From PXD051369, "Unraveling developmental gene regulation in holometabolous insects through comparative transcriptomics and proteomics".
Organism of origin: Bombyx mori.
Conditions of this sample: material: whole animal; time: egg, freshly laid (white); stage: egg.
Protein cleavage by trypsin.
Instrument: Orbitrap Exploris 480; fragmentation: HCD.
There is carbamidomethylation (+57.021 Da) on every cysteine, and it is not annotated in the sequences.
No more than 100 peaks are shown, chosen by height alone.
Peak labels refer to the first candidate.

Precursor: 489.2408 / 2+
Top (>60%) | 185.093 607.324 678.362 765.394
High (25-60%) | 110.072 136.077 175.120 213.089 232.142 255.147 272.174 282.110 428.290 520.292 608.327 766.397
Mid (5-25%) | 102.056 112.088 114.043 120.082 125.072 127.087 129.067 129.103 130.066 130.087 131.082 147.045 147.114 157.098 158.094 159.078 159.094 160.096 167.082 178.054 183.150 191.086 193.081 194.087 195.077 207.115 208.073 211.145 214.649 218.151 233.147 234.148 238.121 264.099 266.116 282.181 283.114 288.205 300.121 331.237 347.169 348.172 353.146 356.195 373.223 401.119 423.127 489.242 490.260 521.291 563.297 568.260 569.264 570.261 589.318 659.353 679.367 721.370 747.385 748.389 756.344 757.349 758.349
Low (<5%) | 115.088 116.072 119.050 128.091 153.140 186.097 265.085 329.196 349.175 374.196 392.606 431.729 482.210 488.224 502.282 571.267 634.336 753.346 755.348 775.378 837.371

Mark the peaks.
175.120 (y1) | 272.174 (y2) | 373.223 (y3) | 520.292 (y4) | 607.324 (y5) | 678.362 (y6) | 765.394 (y7) | 431.729 (y8^2+) | 213.089 (b2) | 300.121 (b3) | 158.094 (y1-NH3) | 255.147 (y2-NH3) | 356.195 (y3-NH3) | 502.282 (y4-H2O) | 589.318 (y5-H2O) | 747.385 (y7-H2O) | 374.196 (y7-H2O^2+) | 195.077 (b2-H2O) | 282.110 (b3-H2O) | 353.146 (b4-H2O) | 185.093 (a2) | 489.242 (p^2+) | 131.082 (int SA-CO) | 159.078 (int SA) | 112.088 (immonium R-NH3) | 120.082 (immonium F) | 186.097 (a2 isotope) | 283.114 (b3-H2O isotope) | 521.291 (y4 isotope) | 608.327 (y5 isotope) | 679.367 (y6 isotope) | 748.389 (y7-H2O isotope) | 766.397 (y7 isotope)

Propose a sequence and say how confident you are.
1. DPSASFTPR [very high, 99%]

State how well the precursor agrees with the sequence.
Calculated m/z 489.2380 implies an error of +5.8 ppm.

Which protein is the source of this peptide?
Alpha-1,4 glucan phosphorylase (100144545, B2CMB5), residues 593 to 601.

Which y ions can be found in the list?
y1, y2, y3, y4, y5, y6, y7 and y8.